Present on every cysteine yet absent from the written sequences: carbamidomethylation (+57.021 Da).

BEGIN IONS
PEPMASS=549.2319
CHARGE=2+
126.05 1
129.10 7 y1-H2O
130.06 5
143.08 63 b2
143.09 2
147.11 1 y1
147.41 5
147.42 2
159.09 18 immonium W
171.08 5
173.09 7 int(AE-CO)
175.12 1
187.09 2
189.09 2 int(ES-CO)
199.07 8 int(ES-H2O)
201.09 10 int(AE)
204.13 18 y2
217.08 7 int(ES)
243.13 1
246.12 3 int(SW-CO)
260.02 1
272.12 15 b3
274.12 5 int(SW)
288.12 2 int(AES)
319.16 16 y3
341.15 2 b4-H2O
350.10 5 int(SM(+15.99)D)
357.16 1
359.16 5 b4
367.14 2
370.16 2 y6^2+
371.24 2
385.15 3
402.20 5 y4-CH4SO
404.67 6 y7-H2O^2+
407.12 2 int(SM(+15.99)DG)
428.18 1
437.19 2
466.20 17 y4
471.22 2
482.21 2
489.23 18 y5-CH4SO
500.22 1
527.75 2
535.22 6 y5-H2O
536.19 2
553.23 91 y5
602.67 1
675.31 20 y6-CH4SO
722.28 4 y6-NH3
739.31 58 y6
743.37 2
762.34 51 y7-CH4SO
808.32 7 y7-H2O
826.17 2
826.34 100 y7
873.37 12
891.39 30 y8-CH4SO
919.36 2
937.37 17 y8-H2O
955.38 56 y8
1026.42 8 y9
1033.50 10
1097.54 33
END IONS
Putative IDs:
1. AAESWSM(+15.99)DGK (0.99)
PTMs: oxidation on M7
Molecular formula: C45H68N12O18S
Monoisotopic mass: 1096.4495 Da
Explained intensity: 86%
Species: Trichoplusia ni
Precursor neutral mass: 1096.449 Da
Order taken from the database: none

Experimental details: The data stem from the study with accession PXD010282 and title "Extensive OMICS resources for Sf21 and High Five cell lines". Species in the dataset: Spodoptera frugiperda and Trichoplusia ni. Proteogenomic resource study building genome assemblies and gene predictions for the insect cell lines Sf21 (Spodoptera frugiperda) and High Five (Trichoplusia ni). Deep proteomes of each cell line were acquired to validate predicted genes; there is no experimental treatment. Conditions of this sample: strain: High Five; material: cells; extract: tryptic peptides, high pH reversed-phase prefractionated; method: MaxQuant Andromeda peak list, HCD FTMS. Digest: trypsin. Processing: isotope clusters collapsed and converted to charge 1; other peaks left as measured.